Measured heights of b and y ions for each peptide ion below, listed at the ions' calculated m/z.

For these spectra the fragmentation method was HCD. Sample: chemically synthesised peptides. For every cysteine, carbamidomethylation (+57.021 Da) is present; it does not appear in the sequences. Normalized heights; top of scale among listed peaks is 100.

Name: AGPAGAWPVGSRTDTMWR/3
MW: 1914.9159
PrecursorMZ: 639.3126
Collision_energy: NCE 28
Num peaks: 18
129.066 1 b2+
175.119 5 y1+
226.119 21 b3+
297.156 14 b4+
354.177 7 b5+
425.214 7 b6+
483.235 8 y7++
555.261 2 y9++
593.286 9 y4+
604.796 1 y10++
611.294 4 b7+
653.322 61 y11++
746.362 50 y12++
781.880 27 y13++
810.391 100 y14++
845.910 37 y15++
894.436 8 y16++
965.462 3 y7+

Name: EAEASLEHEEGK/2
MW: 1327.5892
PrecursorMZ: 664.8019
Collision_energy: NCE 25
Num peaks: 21
147.113 22 y1+
201.087 11 b2+
204.134 10 y2+
330.130 9 b3+
333.177 5 y3+
401.167 3 b4+
462.219 3 y4+
464.722 3 y8++
488.199 2 b5+
500.241 18 y9++
564.762 93 y10++
599.278 7 y5+
600.281 11 y11++
601.283 2 b6+
728.321 8 y6+
841.405 7 y7+
928.437 15 y8+
996.427 5 b9+
999.474 11 y9+
1125.469 4 b10+
1128.517 100 y10+

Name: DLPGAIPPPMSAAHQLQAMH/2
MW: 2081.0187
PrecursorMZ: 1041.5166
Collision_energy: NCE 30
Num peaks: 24
156.077 12 y1+
229.118 1 b2+
287.117 5 y2+
326.171 1 b3+
358.154 3 y3+
383.193 5 b4+
454.230 43 b5+
486.213 1 y4+
567.314 11 b6+
599.297 2 y5+
661.311 9 y12++
664.366 2 b7+
709.837 23 y13++
727.356 2 y6+
758.363 100 y14++
814.905 1 y15++
864.414 4 y7+
927.461 6 y18++
935.452 3 y8+
1093.521 3 y10+
1321.614 10 y12+
1418.667 10 y13+
1515.719 56 y14+
1628.804 1 y15+

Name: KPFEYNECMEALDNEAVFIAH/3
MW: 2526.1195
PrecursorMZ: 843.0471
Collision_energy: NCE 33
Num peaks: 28
156.077 100 y1+
226.155 14 b2+
227.114 56 y2+
340.198 24 y3+
373.223 5 b3+
390.190 1 b6++
454.711 7 b7++
487.266 40 y4+
502.266 8 b4+
534.726 8 b8++
586.335 17 y5+
600.247 3 b9++
657.372 17 y6+
664.768 6 b10++
665.329 8 b5+
700.286 4 b11++
779.372 10 b6+
786.414 6 y7+
814.342 4 b13++
900.457 9 y8+
908.415 20 b7+
935.885 2 b15++
1015.484 15 y9+
1068.446 18 b8+
1128.568 7 y10+
1199.486 9 b9+
1328.529 5 b10+
1399.566 6 b11+

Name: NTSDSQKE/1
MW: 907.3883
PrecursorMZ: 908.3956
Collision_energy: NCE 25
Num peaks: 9
216.098 41 b2+
276.155 64 y2+
404.214 45 y3+
418.157 43 b4+
491.246 95 y4+
505.189 34 b5+
633.247 100 b6+
693.305 69 y6+
761.342 73 b7+

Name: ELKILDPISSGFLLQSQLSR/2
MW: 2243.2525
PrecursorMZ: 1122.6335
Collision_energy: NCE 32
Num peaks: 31
175.119 3 y1+
243.134 2 b2+
262.151 3 y2+
371.229 15 b3+
375.235 2 y3+
484.313 42 b4+
503.294 2 y4+
590.326 9 y5+
597.397 18 b5+
712.424 36 b6+
718.384 7 y6+
766.925 2 y14++
809.477 1 b7+
831.468 7 y7+
922.561 3 b8+
944.552 5 y8+
1001.570 6 y18++
1009.593 1 b9+
1058.112 1 y19++
1091.621 2 y9+
1096.625 1 b10+
1148.642 10 y10+
1153.646 1 b11+
1235.674 11 y11+
1322.706 19 y12+
1413.799 1 b13+
1435.790 3 y13+
1532.843 100 y14+
1647.870 25 y15+
1760.954 16 y16+
1874.038 5 y17+